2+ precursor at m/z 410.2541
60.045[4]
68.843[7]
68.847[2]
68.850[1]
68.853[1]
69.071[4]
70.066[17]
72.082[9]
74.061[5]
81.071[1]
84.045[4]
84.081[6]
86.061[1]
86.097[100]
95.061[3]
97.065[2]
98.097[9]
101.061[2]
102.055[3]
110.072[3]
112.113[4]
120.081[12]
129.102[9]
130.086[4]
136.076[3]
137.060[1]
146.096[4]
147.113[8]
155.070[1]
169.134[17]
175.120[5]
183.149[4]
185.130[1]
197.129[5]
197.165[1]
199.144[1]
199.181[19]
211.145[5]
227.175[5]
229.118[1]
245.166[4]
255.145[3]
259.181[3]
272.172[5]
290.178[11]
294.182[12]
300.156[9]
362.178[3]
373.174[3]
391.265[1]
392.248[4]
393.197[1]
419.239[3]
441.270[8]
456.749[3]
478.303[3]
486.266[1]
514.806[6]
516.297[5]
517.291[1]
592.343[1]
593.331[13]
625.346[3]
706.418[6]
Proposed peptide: ILDAIFK (near certain)
PTMs: none | Chemical formula: C40H66N8O10 | Calculated monoisotopic mass: 818.4902 Da | Mass error: +4.2 ppm | Matched intensity: 51% | Bonds covered: 5 of 6 | Stretches of unproven order: A4-I5
Assignments:
- 147.113: y1 +K
- 294.182: y2 +F
- 478.303: y4 +AI
- 593.331: y5 +D
- 706.418: y6 +L
- 227.175: b2 +IL
- 129.102: y1-18
- 130.086: y1-17
- 199.181: a2
- 185.130: internal AI
- 229.118: internal LD
- 300.156: internal LDA
- 84.081: immonium K-17
- 86.097: immonium L/I
- 120.081: immonium F

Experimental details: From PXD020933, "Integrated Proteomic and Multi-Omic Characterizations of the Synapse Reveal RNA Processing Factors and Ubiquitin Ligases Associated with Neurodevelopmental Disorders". The study's record names Homo sapiens and Mus musculus. Recorded for this sample: strain: hiPSC-derived induced neurons; material: induced neurons; time: 3 weeks; extract: postsynaptic density fraction. Protease used: trypsin. The instrument in this experiment was Q Exactive; ions were fragmented by HCD.